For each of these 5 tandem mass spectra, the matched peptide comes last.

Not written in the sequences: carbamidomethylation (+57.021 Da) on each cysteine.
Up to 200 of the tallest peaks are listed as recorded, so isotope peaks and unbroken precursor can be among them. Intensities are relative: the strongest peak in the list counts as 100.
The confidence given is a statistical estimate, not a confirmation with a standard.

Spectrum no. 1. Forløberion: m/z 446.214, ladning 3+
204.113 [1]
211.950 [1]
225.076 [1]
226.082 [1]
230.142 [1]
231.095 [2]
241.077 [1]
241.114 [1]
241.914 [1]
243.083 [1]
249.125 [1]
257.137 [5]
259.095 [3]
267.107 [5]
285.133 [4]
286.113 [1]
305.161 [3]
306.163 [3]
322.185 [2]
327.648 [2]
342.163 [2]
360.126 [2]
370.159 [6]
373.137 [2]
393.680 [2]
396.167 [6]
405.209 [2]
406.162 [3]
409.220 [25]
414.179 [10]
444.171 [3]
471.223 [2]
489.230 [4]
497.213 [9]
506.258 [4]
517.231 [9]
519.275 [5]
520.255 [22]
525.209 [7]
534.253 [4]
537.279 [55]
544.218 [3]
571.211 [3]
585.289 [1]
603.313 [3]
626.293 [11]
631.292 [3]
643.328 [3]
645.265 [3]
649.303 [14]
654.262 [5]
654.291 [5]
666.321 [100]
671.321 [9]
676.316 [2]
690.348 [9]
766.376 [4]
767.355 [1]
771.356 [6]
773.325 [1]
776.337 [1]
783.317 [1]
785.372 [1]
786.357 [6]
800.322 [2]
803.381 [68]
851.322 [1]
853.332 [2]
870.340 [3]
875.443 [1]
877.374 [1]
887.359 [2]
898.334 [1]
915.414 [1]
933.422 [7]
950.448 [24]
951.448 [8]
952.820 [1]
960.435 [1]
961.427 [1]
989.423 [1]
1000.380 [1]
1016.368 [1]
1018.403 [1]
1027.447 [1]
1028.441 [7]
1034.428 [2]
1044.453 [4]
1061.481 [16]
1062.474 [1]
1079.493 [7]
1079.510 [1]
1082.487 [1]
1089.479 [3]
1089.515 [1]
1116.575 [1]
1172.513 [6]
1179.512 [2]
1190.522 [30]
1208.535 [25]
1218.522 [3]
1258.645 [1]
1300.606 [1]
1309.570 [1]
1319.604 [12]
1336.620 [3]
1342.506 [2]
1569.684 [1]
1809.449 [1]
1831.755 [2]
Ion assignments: {"322.185": "y2", "409.220": "y3", "537.279": "y4", "666.321": "y5", "803.381": "y6", "950.448": "y7", "1079.493": "y8", "1208.535": "y9", "534.253": "b4", "671.321": "b5", "305.161": "y2-NH3", "520.255": "y4-NH3", "785.372": "y6-H2O", "786.357": "y6-NH3", "393.680": "y6-NH3++", "933.422": "y7-NH3", "1061.481": "y8-H2O", "1190.522": "y9-H2O", "370.159": "b3-NH3", "517.231": "b4-NH3", "654.291": "b5-NH3", "327.648": "b5-NH3++", "506.258": "a4", "259.095": "internal-EE", "267.107": "internal-HE", "285.133": "internal-FH", "396.167": "internal-EFH-H2O", "406.162": "internal-EEF", "414.179": "internal-EFH", "951.448": "y7 M+1"}
Best candidate: KEEFHEQSFR (confidence 0.99)
Molecular formula: C59H85N17O19 | Protein match: Factor VII-activating protease (HABP2, Q14520)

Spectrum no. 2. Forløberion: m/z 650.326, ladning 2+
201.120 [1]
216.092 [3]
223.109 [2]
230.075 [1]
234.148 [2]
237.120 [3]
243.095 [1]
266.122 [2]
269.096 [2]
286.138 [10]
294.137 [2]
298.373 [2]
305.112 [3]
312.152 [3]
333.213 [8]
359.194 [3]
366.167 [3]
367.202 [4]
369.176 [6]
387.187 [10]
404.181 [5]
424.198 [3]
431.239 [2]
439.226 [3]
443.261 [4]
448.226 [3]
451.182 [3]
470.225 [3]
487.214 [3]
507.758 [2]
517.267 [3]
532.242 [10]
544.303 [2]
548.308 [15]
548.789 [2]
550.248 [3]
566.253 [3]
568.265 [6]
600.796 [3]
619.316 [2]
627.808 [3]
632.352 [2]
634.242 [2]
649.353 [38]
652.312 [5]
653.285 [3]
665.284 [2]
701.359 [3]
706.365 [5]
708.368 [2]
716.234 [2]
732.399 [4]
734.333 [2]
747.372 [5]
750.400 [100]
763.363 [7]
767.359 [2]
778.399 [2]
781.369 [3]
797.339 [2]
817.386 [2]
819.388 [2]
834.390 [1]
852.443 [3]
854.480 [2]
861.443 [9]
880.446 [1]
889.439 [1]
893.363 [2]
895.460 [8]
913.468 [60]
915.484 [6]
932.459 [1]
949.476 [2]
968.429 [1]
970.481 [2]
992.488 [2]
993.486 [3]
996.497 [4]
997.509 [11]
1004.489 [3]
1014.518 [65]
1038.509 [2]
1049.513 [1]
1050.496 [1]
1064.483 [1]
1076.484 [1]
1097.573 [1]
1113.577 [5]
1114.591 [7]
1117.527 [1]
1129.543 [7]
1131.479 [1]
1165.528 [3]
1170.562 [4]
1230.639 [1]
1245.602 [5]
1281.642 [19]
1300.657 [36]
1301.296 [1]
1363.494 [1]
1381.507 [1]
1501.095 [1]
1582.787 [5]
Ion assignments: {"234.148": "y2", "333.213": "y3", "548.308": "y5", "750.400": "y7", "913.468": "y8", "1014.518": "y9", "507.758": "y9++", "1113.577": "y10", "286.138": "b3", "387.187": "b4", "550.248": "b5", "443.261": "y4-H2O", "732.399": "y7-H2O", "895.460": "y8-H2O", "448.226": "y8-H2O++", "996.497": "y9-H2O", "548.789": "y10-NH3++", "369.176": "b4-H2O", "532.242": "b5-H2O", "734.333": "b7-H2O", "359.194": "a4", "366.167": "internal-TYT"}
Best candidate: GEVTYTTSQVSK (confidence 0.99)
Molecular formula: C55H90N14O22 | Protein match: Endoglin (ENG, P17813)

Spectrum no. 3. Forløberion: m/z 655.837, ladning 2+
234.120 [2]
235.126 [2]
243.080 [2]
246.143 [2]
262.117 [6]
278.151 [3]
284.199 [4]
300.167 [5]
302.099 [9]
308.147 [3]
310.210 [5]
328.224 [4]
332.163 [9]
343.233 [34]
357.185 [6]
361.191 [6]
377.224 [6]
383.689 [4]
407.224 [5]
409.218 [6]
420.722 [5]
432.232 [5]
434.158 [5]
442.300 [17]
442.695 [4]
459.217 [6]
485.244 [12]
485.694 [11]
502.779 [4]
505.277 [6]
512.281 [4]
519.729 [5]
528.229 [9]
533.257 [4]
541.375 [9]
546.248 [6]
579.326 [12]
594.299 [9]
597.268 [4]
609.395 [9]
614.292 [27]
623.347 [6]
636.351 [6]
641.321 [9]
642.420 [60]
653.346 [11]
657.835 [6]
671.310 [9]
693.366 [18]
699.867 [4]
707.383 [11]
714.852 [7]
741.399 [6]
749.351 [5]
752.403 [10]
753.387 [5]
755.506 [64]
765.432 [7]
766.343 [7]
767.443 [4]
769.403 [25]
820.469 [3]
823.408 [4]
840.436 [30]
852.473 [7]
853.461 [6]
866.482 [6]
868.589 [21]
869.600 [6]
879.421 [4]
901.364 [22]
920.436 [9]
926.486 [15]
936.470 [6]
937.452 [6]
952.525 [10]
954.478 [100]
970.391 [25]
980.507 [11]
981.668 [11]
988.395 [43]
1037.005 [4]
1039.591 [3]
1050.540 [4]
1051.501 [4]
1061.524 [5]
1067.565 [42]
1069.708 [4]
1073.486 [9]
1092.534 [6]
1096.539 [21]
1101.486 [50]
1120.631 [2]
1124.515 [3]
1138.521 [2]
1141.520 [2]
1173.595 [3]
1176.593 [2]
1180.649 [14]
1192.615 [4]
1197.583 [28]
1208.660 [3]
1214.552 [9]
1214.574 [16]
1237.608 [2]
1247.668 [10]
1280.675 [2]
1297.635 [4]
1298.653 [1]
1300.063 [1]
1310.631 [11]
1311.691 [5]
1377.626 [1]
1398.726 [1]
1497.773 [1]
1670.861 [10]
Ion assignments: {"278.151": "y2", "377.224": "y3", "505.277": "y4", "765.432": "y6", "852.473": "y7", "1096.539": "y9", "1197.583": "y10", "459.217": "b4", "546.248": "b5", "528.229": "b5-H2O", "641.321": "b6-H2O"}
Best candidate: ITDESLFQVMK (confidence 0.90)
Molecular formula: C58H95N13O19S | Protein match: Toll-like receptor 2 (TLR2, O60603)

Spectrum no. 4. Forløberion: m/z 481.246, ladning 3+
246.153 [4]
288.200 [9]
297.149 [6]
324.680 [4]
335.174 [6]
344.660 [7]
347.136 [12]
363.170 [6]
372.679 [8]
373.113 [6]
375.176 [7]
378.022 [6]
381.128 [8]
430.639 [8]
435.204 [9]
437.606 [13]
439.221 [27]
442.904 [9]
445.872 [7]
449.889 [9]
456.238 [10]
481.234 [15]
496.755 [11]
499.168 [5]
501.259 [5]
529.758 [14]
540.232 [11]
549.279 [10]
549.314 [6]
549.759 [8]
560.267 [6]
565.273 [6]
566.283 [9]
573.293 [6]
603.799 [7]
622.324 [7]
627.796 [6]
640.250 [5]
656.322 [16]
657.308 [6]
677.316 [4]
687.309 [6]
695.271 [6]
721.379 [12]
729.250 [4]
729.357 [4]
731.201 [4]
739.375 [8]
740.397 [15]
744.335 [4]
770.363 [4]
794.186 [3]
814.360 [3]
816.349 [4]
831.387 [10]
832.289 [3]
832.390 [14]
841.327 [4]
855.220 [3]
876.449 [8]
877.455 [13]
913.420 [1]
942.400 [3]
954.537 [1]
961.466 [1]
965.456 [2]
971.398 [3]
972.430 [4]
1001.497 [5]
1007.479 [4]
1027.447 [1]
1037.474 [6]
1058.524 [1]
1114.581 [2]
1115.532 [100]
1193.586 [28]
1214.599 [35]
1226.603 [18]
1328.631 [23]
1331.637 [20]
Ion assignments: {"744.335": "y6", "372.679": "y6++", "831.387": "y7", "1001.497": "y9", "1058.524": "y10", "529.758": "y10++", "1115.532": "y11", "1214.599": "y12", "1328.631": "y13", "1007.479": "b11", "814.360": "y7-NH3", "549.759": "y11-NH3++", "656.322": "y13-NH3++"}
Best candidate: INVGGGLSGDHCKK (confidence 0.99)
Molecular formula: C59H100N20O20S | Protein match: Complement component C8 alpha chain (C8A, P07357)

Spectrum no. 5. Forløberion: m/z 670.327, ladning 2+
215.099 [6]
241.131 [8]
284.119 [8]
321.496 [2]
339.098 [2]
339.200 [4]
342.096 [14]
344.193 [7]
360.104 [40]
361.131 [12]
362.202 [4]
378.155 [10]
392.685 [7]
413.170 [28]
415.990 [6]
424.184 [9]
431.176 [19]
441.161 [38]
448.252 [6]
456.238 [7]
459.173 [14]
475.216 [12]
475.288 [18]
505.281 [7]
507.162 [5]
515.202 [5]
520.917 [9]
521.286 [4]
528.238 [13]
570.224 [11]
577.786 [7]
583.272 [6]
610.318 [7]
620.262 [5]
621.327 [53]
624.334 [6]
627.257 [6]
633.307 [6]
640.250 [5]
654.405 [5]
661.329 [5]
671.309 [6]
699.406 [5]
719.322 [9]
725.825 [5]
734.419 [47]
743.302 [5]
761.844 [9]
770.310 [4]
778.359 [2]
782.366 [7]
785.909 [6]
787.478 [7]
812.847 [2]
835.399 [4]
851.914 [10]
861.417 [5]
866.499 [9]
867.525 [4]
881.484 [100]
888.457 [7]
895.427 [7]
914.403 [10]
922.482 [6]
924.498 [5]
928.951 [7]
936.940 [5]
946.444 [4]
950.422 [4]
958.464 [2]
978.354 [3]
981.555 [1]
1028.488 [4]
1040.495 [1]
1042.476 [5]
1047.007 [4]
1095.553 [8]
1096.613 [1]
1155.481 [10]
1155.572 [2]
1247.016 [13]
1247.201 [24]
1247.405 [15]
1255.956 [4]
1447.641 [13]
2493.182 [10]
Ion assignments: {"621.327": "y5", "734.419": "y6", "881.484": "y7", "360.104": "b3", "459.173": "b4", "719.322": "b6", "342.096": "b3-H2O", "441.161": "b4-H2O", "431.176": "a4", "661.329": "precursor-H2O++"}
Best candidate: EDDVFLTELMK (confidence 0.90)
Molecular formula: C59H94N12O21S | Protein match: Rabankyrin-5 (ANKFY1, Q9P2R3)

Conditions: The sample material stems from Homo sapiens. Proteins were digested with trypsin. Instrument used: timsTOF Pro. Fragment peaks have been charge-reduced to 1+ wherever their charge could be determined.